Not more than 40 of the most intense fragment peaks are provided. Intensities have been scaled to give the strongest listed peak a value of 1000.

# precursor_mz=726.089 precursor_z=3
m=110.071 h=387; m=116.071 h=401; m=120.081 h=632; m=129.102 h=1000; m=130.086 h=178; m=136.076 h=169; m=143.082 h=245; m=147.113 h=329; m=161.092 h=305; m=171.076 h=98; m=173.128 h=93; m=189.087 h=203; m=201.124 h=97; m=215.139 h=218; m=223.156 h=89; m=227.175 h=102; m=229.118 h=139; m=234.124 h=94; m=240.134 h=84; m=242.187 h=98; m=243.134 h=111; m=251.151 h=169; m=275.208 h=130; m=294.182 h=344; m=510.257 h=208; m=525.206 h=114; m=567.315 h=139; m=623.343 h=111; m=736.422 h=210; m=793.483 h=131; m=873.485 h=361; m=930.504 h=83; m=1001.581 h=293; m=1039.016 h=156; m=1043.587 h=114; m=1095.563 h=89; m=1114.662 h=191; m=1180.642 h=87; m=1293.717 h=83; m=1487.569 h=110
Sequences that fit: unknown
Measured neutral mass: 2175.245 Da

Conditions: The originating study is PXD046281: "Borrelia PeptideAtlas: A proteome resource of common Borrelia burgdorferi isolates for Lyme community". Derived from Borreliella burgdorferi.